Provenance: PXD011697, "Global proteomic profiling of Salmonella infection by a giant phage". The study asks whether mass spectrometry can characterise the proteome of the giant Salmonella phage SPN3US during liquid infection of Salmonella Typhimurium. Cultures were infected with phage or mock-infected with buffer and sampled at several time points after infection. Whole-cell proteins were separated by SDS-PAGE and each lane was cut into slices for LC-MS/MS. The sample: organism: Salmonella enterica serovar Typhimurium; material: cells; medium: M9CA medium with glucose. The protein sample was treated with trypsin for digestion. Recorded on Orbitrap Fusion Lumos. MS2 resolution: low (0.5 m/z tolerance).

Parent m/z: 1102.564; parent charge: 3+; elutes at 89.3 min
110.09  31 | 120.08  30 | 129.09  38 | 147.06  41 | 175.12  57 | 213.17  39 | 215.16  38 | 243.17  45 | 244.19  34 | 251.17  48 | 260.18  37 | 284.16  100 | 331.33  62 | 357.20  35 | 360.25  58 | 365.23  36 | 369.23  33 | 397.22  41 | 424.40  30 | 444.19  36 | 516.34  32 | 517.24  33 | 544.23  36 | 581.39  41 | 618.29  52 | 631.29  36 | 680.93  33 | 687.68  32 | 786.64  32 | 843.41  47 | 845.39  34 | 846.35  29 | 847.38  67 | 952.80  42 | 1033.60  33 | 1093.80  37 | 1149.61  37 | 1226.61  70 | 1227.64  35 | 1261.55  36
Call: LENSLGGIKDM(ox)GGLPDALFVIDADHEHIAIK via the M+1 peak (weak, 60%) or LEN(deam)SLGGIKDM(ox)GGLPDALFVIDADHEHIAIK (very weak, 10%) or none of these (very weak, 30%)
Measured neutral mass: 3304.670 Da (M+1 peak)
Peak annotations (best match): imm H 110.09, imm F 120.08, y1-H2O+ 129.09, y1+ 147.06, a2+ 215.16, b2+ 243.17, y2+ 260.18, y3+ 331.33, b3+ 357.20, y7++ 424.40, y4+ or b4+ 444.19, y5+ 581.39, y12++ 680.93, b17++ 843.41, y7+ 847.38, y17++ 952.80, y9+ 1033.60, y11+ 1261.55